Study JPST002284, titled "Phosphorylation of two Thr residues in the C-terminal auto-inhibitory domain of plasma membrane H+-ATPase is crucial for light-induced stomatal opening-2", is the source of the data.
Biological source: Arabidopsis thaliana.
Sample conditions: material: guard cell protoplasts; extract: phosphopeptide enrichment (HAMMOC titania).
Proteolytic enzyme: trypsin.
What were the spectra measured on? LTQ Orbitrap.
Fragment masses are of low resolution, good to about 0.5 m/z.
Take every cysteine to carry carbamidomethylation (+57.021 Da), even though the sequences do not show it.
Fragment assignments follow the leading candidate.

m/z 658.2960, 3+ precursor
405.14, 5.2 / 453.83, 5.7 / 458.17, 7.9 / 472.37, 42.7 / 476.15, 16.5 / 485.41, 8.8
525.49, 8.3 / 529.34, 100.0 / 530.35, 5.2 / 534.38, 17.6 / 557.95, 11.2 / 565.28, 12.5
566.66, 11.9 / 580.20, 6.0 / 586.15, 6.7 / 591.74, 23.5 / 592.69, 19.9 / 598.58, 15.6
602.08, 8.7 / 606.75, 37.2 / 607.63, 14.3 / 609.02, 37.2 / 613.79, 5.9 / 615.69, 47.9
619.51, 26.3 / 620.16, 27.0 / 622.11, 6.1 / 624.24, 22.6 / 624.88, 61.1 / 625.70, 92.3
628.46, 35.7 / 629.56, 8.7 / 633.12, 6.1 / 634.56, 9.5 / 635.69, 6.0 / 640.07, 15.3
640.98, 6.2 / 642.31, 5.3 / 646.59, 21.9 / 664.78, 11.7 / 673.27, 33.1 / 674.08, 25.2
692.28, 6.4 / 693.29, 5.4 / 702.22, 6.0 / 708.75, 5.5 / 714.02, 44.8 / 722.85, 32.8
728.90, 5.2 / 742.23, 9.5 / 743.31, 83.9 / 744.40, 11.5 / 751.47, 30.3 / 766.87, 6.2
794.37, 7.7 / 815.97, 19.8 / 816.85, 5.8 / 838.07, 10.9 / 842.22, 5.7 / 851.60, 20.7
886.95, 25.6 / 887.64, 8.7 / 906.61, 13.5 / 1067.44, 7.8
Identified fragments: 472.37 -> y4 | 628.46 -> y6 | 906.61 -> y8 | 453.83 -> y8++ | 815.97 -> y14++ | 851.60 -> y15++ | 886.95 -> y16++ | 591.74 -> y16+++ | 1067.44 -> b10 | 534.38 -> b10++ | 615.69 -> b11++ | 673.27 -> b12++ | 751.47 -> b14++ | 766.87 -> y14-H3PO4++ | 838.07 -> y16-H3PO4++ | 485.41 -> b10-H3PO4++ | 624.24 -> b12-H3PO4++ | 525.49 -> b10-H2O++ or y13+++ | 529.34 -> y5 or b6 | 714.02 -> b13-H2O++ or y12-H2O++ | 722.85 -> b13++ or y12++ | 625.70 -> p-H3PO4+++ | 629.56 -> y6 iso1
Best candidate: AEAAGERS(ph)NTYDVGPVTR
Match confidence: 0.85
Also possible: AEAAGERSNT(ph)YDVGPVTR - 0.10
Theoretical neutral mass: 1971.8687 Da; Intensity explained: 52%; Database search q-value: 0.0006